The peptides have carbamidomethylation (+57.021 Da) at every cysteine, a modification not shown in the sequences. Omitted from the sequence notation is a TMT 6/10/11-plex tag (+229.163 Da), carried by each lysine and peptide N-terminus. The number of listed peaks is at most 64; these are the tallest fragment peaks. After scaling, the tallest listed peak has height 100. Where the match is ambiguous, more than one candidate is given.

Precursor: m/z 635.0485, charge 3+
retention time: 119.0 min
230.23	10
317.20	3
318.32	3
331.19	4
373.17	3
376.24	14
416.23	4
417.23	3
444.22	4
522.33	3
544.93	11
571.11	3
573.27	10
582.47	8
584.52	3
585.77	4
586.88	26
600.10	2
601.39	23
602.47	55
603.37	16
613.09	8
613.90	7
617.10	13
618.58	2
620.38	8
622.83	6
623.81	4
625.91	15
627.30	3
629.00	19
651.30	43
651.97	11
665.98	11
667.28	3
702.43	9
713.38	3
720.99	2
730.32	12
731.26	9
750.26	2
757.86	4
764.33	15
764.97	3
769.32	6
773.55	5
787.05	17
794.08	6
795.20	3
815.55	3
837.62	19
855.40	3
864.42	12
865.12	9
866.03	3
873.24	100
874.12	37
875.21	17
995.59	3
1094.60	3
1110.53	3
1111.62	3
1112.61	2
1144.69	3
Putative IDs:
#1 TIEELKEPEK [almost certain, 99%]
Modified residues: only the fixed ones
Theoretical neutral mass: 1902.1282 Da
Precursor error: -2.4 ppm
Backbone bonds with an ion: 8 of 9
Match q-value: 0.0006
Protein: Complement C3 (C3, P01026)
Protein positions: 774-783
Protein's organism: Rattus norvegicus
Precursor neutral mass: 1902.124 Da
Specificity: one end was not made by the enzyme
Residues the ladder does not order: P8-E9
Annotation:
230.23	10 <n/a>
317.20	3 <n/a>
318.32	3 <n/a>
331.19	4 <b1>
373.17	3 <n/a>
376.24	14 <y1>
416.23	4 <a2>
417.23	3 <n/a>
444.22	4 <b2>
522.33	3 <n/a>
544.93	11 <y5++>
571.11	3 <n/a>
573.27	10 <b3>
582.47	8 <n/a>
584.52	3 <n/a>
585.77	4 <n/a>
586.88	26 <b6++>
600.10	2 <n/a>
601.39	23 <y6++>
602.47	55 <y3>
603.37	16 <y3 13C>
613.09	8 <n/a>
613.90	7 <n/a>
617.10	13 <n/a>
618.58	2 <n/a>
620.38	8 <n/a>
622.83	6 <n/a>
623.81	4 <n/a>
625.91	15 <n/a>
627.30	3 <n/a>
629.00	19 <p-H2O+++>
651.30	43 <b7++>
651.97	11 <n/a>
665.98	11 <y7++>
667.28	3 <n/a>
702.43	9 <b4>
713.38	3 <y4-H2O>
720.99	2 <n/a>
730.32	12 <y8++>
731.26	9 <n/a>
750.26	2 <n/a>
757.86	4 <n/a>
764.33	15 <b9++>
764.97	3 <n/a>
769.32	6 <n/a>
773.55	5 <n/a>
787.05	17 <y9++>
794.08	6 <n/a>
795.20	3 <n/a>
815.55	3 <b5>
837.62	19 <n/a>
855.40	3 <n/a>
864.42	12 <n/a>
865.12	9 <n/a>
866.03	3 <n/a>
873.24	100 <n/a>
874.12	37 <n/a>
875.21	17 <n/a>
995.59	3 <n/a>
1094.60	3 <n/a>
1110.53	3 <n/a>
1111.62	3 <n/a>
1112.61	2 <n/a>
1144.69	3 <n/a>

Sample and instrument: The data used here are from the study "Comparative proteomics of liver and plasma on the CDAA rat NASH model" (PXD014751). This sample is of Rattus norvegicus origin. The sample: strain: Han Wistar (RjHan:WI); time: 12 weeks on diet; diet: CDAA and CSAA animals mixed in one TMT plex. Protease: trypsin. Mass spectrometer: Orbitrap Fusion Lumos. Fragmentation method: CID. Expect fragment mass errors of up to 0.5 m/z.